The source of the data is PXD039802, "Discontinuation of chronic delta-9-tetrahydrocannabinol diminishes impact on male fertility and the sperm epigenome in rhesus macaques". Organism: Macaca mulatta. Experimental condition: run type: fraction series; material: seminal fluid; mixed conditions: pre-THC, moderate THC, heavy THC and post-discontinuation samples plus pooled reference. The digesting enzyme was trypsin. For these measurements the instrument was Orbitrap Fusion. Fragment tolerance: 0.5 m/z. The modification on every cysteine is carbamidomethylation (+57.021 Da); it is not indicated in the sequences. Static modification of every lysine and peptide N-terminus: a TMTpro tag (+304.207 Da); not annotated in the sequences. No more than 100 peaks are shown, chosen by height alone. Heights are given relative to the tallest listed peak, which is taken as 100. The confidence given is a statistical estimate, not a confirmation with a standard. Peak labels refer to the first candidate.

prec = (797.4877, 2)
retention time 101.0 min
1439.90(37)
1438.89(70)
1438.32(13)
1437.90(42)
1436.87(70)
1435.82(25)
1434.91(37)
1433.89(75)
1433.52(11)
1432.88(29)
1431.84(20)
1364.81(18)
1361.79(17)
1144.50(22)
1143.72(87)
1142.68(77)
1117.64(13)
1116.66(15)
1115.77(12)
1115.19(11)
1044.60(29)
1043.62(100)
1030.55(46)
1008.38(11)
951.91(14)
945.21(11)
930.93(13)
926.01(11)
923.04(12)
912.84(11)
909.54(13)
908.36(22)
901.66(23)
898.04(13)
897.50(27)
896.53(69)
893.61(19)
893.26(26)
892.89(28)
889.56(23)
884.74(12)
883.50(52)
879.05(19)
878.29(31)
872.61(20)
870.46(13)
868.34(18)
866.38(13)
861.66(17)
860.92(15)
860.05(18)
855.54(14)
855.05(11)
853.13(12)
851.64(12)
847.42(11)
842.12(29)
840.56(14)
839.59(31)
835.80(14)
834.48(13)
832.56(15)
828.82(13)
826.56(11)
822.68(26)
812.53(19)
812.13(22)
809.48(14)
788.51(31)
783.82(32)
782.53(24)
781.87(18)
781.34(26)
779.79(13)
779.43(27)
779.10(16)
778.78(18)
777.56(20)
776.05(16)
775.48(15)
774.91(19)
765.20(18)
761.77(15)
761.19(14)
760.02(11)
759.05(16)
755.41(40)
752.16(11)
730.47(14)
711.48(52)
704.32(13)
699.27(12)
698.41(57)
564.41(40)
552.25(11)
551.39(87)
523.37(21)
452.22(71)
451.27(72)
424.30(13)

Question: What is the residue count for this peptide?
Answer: The peptide is 9 residues long.

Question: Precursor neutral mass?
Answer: 1592.961 Da, where the mass equals 2 times (m/z − 1.00728).

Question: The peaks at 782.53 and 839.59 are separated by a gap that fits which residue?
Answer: The residue matching the gap of 57.06 is glycine (G), residue mass 57.02.

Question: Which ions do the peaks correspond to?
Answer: y1 +K = 451.27; y2 +L = 564.41; y3 +F = 711.48; y4 +A = 782.53; y5 +G = 839.59; y6 +G = 896.53; y7 +F = 1043.62; y8 +V = 1142.68; b2 +FV = 551.39; b3 +F = 698.41; b4 +G = 755.41; b5 +G = 812.53; b6 +A = 883.50; b7 +F = 1030.55; b8 +L = 1143.72; a1 = 424.30; a2 = 523.37; precursor-H2O 2+ = 788.51; b2 13C = 552.25; b3 13C = 699.27; y5 13C = 840.56; y6 13C = 897.50; y7 13C = 1044.60

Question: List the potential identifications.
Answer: FVFGGAFLK [confident]

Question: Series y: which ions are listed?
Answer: y1, y2, y3, y4, y5, y6, y7 and y8.